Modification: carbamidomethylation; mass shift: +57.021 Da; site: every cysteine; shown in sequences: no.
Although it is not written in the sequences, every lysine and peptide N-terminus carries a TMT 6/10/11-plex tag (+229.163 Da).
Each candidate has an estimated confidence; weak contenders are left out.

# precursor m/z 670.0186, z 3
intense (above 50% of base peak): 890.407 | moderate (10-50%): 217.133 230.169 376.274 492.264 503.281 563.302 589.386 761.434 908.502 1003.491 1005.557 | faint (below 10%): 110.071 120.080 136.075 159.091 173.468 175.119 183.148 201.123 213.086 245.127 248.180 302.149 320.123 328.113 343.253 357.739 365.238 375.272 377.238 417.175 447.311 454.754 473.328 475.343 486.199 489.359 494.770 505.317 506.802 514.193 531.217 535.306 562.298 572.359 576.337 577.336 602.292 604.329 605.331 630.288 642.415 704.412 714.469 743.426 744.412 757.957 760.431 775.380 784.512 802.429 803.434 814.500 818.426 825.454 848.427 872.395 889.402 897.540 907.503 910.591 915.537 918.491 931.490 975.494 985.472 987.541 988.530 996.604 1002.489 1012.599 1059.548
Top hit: FDAPDDIPFGDNVK (confidence 99%)
Mods: only the fixed ones
Elemental formula: C86[13C]8H140N18[15N]2O28
Monoisotopic mass: 2007.0355 Da
Mass error: -0.8 ppm
Matched intensity: 80%
Backbone bonds with an ion: 12 of 13
From protein: Acyltransferase 3 domain-containing protein (CTHT_0021810, G0S3M7)
Annotated peaks:
b6	890.407
y1	376.274
y5	761.434
b7	1003.491
y7	1005.557
b3	563.302
y7 2+	503.281
y6	908.502
int. PF-CO	217.133
y3	589.386
b2	492.264
tag ion	230.169
y2	475.343
b5	775.380
int. PFGD	417.175
y4	704.412
int. PDD	328.113
F immonium	120.080
int. PF	245.127
y7-NH3	988.530
int. PFG	302.149
a7	975.494
int. PFGDN	531.217
b6-H2O	872.395
y5-NH3	744.412
int. PD	213.086
b1	377.238
int. PFGDNV	630.288
a3	535.306
y7-H2O	987.541
y3-NH3	572.359
y7-NH3 2+	494.770
y5-H2O	743.426
y6 2+	454.754
b7-H2O	985.472
int. FGD	320.123

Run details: Species: Thermochaetoides thermophila. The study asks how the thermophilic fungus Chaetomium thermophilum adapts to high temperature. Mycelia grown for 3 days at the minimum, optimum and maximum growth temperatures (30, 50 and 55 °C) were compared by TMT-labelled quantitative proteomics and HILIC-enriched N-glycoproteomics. Sample conditions: strain: CGMCC 3.17990; material: mycelium; medium: CCM medium; time: 3 days growth; temperature: 30, 50 and 55 °C mixed in one TMT set; fraction: 10. Proteins were cut into peptides with trypsin. Acquired on Q Exactive Plus with HCD.